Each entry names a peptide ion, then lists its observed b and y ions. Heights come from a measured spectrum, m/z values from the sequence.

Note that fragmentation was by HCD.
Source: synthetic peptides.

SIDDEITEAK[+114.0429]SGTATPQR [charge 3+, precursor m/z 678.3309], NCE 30
mz=175.119, h=10, assignment=y1
mz=200.619, h=1, assignment=y3^2
mz=201.123, h=45, assignment=b2
mz=251.143, h=1, assignment=y4^2
mz=303.178, h=3, assignment=y2
mz=316.150, h=11, assignment=b3
mz=400.230, h=69, assignment=y3
mz=431.177, h=7, assignment=b4
mz=501.278, h=33, assignment=y4
mz=530.281, h=11, assignment=y9^2
mz=560.220, h=12, assignment=b5
mz=565.799, h=13, assignment=y10^2
mz=572.315, h=29, assignment=y5
mz=630.321, h=6, assignment=y11^2
mz=673.363, h=18, assignment=y6
mz=680.844, h=22, assignment=y12^2
mz=730.384, h=51, assignment=y7
mz=737.386, h=10, assignment=y13^2
mz=801.908, h=3, assignment=y14^2
mz=817.416, h=100, assignment=y8
mz=859.421, h=4, assignment=y15^2
mz=916.935, h=20, assignment=y16^2
mz=974.431, h=2, assignment=b9
mz=1059.554, h=27, assignment=y9
mz=1130.591, h=23, assignment=y10
mz=1259.634, h=14, assignment=y11
mz=1360.682, h=17, assignment=y12

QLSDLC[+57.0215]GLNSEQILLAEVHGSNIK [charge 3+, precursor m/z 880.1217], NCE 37
mz=147.113, h=28, assignment=y1
mz=242.150, h=50, assignment=b2
mz=260.197, h=10, assignment=y2
mz=328.180, h=7, assignment=y6^2
mz=329.182, h=13, assignment=b3
mz=444.209, h=17, assignment=b4
mz=461.272, h=23, assignment=y4
mz=518.293, h=79, assignment=y5
mz=534.296, h=6, assignment=y10^2
mz=557.293, h=10, assignment=b5
mz=655.352, h=100, assignment=y6
mz=717.324, h=7, assignment=b6
mz=754.421, h=42, assignment=y7
mz=774.345, h=9, assignment=b7
mz=883.463, h=40, assignment=y8
mz=887.429, h=8, assignment=b8
mz=954.500, h=81, assignment=y9
mz=1001.472, h=6, assignment=b9
mz=1067.584, h=66, assignment=y10
mz=1088.504, h=5, assignment=b10
mz=1180.668, h=65, assignment=y11
mz=1293.753, h=19, assignment=y12
mz=1421.811, h=9, assignment=y13

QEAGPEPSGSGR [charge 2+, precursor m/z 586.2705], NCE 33
mz=175.119, h=2, assignment=y1
mz=232.140, h=2, assignment=y2
mz=258.108, h=17, assignment=b2
mz=280.643, h=5, assignment=y6^2
mz=319.172, h=1, assignment=y3
mz=329.146, h=10, assignment=b3
mz=376.194, h=5, assignment=y4
mz=386.167, h=3, assignment=b4
mz=393.691, h=13, assignment=y8^2
mz=422.201, h=5, assignment=y9^2
mz=457.720, h=2, assignment=y10^2
mz=463.226, h=5, assignment=y5
mz=560.279, h=100, assignment=y6
mz=612.262, h=1, assignment=b6
mz=689.321, h=6, assignment=y7
mz=786.374, h=28, assignment=y8
mz=843.396, h=31, assignment=y9
mz=914.433, h=42, assignment=y10
mz=1043.475, h=3, assignment=y11

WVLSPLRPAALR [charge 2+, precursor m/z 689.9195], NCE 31
mz=175.119, h=49, assignment=y1
mz=286.155, h=100, assignment=b2
mz=342.219, h=10, assignment=y6^2
mz=399.239, h=22, assignment=b3
mz=447.288, h=53, assignment=y8^2
mz=486.271, h=16, assignment=b4
mz=490.804, h=46, assignment=y9^2
mz=527.330, h=4, assignment=y5
mz=547.346, h=70, assignment=y10^2
mz=583.324, h=5, assignment=b5
mz=596.880, h=21, assignment=y11^2
mz=683.431, h=39, assignment=y6
mz=696.408, h=7, assignment=b6
mz=796.515, h=7, assignment=y7
mz=893.568, h=70, assignment=y8
mz=980.600, h=35, assignment=y9
mz=1093.684, h=45, assignment=y10
mz=1204.720, h=17, assignment=b11

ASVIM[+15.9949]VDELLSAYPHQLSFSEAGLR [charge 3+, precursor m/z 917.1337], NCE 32
mz=175.119, h=18, assignment=y1
mz=258.145, h=23, assignment=b3
mz=371.229, h=13, assignment=b4
mz=416.262, h=11, assignment=y4
mz=622.823, h=20, assignment=y11^2
mz=632.336, h=7, assignment=y6
mz=671.349, h=41, assignment=y12^2
mz=752.881, h=11, assignment=y13^2
mz=779.405, h=9, assignment=y7
mz=831.915, h=19, assignment=y15^2
mz=866.437, h=30, assignment=y8
mz=888.457, h=20, assignment=y16^2
mz=944.999, h=14, assignment=y17^2
mz=979.521, h=25, assignment=y9
mz=1009.521, h=11, assignment=y18^2
mz=1067.034, h=22, assignment=y19^2
mz=1107.579, h=25, assignment=y10
mz=1116.568, h=19, assignment=y20^2
mz=1190.086, h=8, assignment=y21^2
mz=1244.638, h=11, assignment=y11
mz=1245.640, h=9, assignment=b12
mz=1341.691, h=100, assignment=y12
mz=1504.754, h=19, assignment=y13
mz=1505.756, h=13, assignment=b14
mz=1575.791, h=11, assignment=y14
mz=1662.823, h=16, assignment=y15

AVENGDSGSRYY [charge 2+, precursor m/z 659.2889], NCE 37
mz=171.113, h=55, assignment=b2
mz=182.081, h=8, assignment=y1
mz=300.155, h=5, assignment=b3
mz=345.145, h=9, assignment=y2
mz=471.220, h=1, assignment=b5
mz=501.246, h=7, assignment=y3
mz=588.278, h=12, assignment=y4
mz=645.299, h=36, assignment=y5
mz=732.331, h=100, assignment=y6
mz=847.358, h=16, assignment=y7
mz=904.380, h=33, assignment=y8
mz=973.433, h=1, assignment=b10
mz=1018.422, h=34, assignment=y9
mz=1147.465, h=29, assignment=y10

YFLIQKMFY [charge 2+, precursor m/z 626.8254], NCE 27
mz=182.081, h=30, assignment=y1
mz=311.139, h=100, assignment=b2
mz=329.150, h=21, assignment=y2
mz=397.234, h=3, assignment=b6^2
mz=415.217, h=2, assignment=y6^2
mz=424.223, h=39, assignment=b3
mz=460.190, h=2, assignment=y3
mz=462.754, h=2, assignment=b7^2
mz=471.760, h=4, assignment=y7^2
mz=536.288, h=1, assignment=b8^2
mz=537.307, h=5, assignment=b4
mz=545.294, h=2, assignment=y8^2
mz=588.285, h=26, assignment=y4
mz=665.366, h=5, assignment=b5
mz=716.344, h=44, assignment=y5
mz=793.461, h=6, assignment=b6
mz=829.428, h=47, assignment=y6
mz=924.501, h=30, assignment=b7
mz=942.512, h=65, assignment=y7
mz=1071.570, h=17, assignment=b8
mz=1089.580, h=10, assignment=y8

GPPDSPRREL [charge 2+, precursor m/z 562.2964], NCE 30
mz=155.081, h=13, assignment=b2
mz=335.703, h=2, assignment=y5^2
mz=367.161, h=3, assignment=b4
mz=379.219, h=100, assignment=y6^2
mz=417.246, h=3, assignment=y3
mz=432.228, h=5, assignment=b8^2
mz=485.259, h=3, assignment=y8^2
mz=496.749, h=16, assignment=b9^2
mz=533.786, h=8, assignment=y9^2
mz=670.399, h=3, assignment=y5
mz=757.432, h=5, assignment=y6
mz=872.458, h=2, assignment=y7
mz=969.511, h=6, assignment=y8

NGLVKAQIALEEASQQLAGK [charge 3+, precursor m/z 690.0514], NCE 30
mz=147.113, h=25, assignment=y1
mz=204.134, h=73, assignment=y2
mz=275.171, h=56, assignment=y3
mz=384.224, h=9, assignment=b4
mz=388.255, h=32, assignment=y4
mz=412.753, h=11, assignment=b8^2
mz=448.272, h=10, assignment=b9^2
mz=504.814, h=8, assignment=b10^2
mz=512.319, h=24, assignment=b5
mz=516.314, h=23, assignment=y5
mz=583.356, h=15, assignment=b6
mz=644.373, h=29, assignment=y6
mz=669.375, h=7, assignment=b13^2
mz=711.415, h=38, assignment=b7
mz=731.405, h=100, assignment=y7
mz=802.442, h=85, assignment=y8
mz=824.499, h=38, assignment=b8
mz=895.536, h=63, assignment=b9
mz=931.484, h=94, assignment=y9
mz=1008.620, h=21, assignment=b10
mz=1060.527, h=61, assignment=y10
mz=1137.663, h=8, assignment=b11
mz=1173.611, h=30, assignment=y11
mz=1244.648, h=15, assignment=y12